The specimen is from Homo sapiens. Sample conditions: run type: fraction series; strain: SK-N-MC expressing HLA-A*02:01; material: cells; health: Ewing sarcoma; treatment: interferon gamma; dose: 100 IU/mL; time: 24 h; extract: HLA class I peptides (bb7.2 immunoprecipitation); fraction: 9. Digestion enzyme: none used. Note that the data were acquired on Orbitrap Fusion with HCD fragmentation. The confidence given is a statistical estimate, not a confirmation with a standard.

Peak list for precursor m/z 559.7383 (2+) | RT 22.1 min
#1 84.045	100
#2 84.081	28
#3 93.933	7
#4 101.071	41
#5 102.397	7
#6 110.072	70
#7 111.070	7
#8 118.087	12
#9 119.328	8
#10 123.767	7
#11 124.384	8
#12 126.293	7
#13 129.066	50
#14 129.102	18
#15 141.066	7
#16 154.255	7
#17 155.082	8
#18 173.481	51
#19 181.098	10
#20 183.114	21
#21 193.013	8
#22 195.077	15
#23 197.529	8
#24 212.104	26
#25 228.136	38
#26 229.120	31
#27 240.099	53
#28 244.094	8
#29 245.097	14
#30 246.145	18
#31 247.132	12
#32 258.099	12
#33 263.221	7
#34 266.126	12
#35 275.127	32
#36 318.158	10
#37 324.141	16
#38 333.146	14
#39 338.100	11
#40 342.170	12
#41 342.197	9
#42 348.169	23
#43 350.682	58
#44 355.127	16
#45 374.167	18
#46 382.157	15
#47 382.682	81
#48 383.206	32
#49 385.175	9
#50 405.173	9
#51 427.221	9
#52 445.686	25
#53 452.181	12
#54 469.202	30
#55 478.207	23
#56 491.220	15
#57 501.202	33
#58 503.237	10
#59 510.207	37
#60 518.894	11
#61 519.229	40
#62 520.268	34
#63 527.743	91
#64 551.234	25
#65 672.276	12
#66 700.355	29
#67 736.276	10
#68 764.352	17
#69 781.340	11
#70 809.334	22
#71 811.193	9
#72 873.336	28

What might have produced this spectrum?
(pyro)-QQDPM(ox)HHQV, secure

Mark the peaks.
a1 84.045; p-CH4SO^2+ 527.743; y6^2+ 382.682; Imm-H 110.072; y6-CH4SO^2+ 350.682; b2 240.099; Imm-Q 101.071; y2-H2O 228.136; y4 520.268; b8^2+ 501.202; y3 383.206; y2-NH3 229.120; y6-CH4SO 700.355; b7 873.336; a2 212.104; b7-CH4SO 809.334; y2 246.145; y6-NH3^2+ 374.167; y6 764.352; b3 355.127; int PM(ox)H 382.157; b4 452.181; y1 118.087; b6-CH4SO 672.276; b3-NH3 338.100; b6 736.276; y4-NH3 503.237

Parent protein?
SR-related and CTD-associated factor 4 (SCAF4, O95104), residues 349 to 357.

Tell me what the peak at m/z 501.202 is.
Identity of m/z 501.202: b8^2+ - the first 8 residues (QQDPMHHQ), charge 2+.

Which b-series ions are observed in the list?
b2, b3, b4, b6, b7 and b8.

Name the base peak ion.
m/z 84.045 is assigned as a1, that is, the first residue (Q), charge 1+, minus CO.